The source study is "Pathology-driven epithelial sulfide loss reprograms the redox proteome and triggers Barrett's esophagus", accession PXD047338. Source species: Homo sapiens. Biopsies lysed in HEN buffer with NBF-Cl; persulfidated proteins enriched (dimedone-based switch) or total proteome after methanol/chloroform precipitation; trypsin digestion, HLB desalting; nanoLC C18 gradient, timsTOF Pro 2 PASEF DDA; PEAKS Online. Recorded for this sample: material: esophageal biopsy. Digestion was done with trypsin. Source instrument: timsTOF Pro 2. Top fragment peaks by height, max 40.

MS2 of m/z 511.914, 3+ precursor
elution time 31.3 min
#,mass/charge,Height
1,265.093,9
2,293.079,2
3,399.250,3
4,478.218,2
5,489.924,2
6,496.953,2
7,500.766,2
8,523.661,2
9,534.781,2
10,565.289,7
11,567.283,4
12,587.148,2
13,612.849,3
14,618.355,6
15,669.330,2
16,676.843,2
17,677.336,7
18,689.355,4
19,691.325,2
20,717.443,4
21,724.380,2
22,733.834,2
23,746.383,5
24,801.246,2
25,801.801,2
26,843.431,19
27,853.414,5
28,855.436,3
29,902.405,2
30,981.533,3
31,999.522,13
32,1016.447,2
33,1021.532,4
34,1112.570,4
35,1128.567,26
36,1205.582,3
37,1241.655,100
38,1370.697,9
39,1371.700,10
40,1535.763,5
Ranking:
1) M(+31.99)ELERPGGNEITR 0.90
Intensity explained: 70%; Cleavages seen: 9 of 12; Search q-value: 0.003; Observed mass: 1532.720 Da
Fragment assignments: {"1241.655": "y11", "1128.567": "y10", "843.431": "y8", "999.522": "y9", "1371.700": "y12 isotope", "1370.697": "y12", "677.336": "y12-NH3++", "746.383": "y7", "689.355": "y6", "981.533": "y9-H2O", "902.405": "b8", "676.843": "y12-H2O++", "1016.447": "b9", "293.079": "b2"}